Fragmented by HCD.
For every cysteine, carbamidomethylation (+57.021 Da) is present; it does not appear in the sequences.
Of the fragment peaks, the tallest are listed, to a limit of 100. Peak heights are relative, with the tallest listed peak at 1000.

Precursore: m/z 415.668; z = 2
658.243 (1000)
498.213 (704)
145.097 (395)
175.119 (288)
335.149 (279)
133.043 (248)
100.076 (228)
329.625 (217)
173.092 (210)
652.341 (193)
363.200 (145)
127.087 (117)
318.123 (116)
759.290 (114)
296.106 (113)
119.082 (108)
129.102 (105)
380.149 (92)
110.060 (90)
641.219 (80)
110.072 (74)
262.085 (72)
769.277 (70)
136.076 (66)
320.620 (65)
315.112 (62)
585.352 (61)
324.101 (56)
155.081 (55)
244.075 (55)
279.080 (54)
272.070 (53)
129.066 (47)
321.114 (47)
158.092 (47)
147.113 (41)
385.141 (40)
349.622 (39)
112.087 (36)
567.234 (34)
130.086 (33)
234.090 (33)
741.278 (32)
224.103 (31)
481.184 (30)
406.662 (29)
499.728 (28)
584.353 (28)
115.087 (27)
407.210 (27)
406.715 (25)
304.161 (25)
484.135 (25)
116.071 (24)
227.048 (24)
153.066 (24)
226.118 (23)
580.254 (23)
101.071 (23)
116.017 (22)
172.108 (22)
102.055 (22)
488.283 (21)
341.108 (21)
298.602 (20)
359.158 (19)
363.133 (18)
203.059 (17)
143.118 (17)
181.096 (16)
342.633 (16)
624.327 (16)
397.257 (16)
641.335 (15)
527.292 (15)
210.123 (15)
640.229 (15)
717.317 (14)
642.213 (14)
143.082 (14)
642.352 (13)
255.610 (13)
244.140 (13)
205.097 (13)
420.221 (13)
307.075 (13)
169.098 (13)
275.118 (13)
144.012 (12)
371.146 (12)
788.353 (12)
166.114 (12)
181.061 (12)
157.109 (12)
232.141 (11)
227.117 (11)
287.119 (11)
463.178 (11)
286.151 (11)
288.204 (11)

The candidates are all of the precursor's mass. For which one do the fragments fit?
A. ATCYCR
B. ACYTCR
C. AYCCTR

Answer: A
Match counts for b and y ions: 8 for A, 4 for B and 3 for C.

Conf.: 99%
Fragment ions: y1 = 175.119; y2 = 335.149; y3 = 498.213; y4 = 658.243; y4++ = 329.625; y5 = 759.290; y5++ = 380.149; b2 = 173.092; y1-H2O = 157.109; y1-NH3 = 158.092; y2-NH3 = 318.123; y3-NH3 = 481.184; y4-H2O = 640.229; y4-NH3 = 641.219; y4-NH3++ = 321.114; y5-H2O = 741.278; y5-H2O++ = 371.146; b2-H2O = 155.081; b3-H2O = 315.112; a2 = 145.097; p-H2O++ = 406.662; internal TC-CO = 234.090; internal TC-H2O = 244.075; internal TC = 262.085; internal CY-CO = 296.106; internal CY = 324.101; internal CYC = 484.135; imm. R-NH3 = 112.087; imm. C(cam) = 133.043; imm. Y = 136.076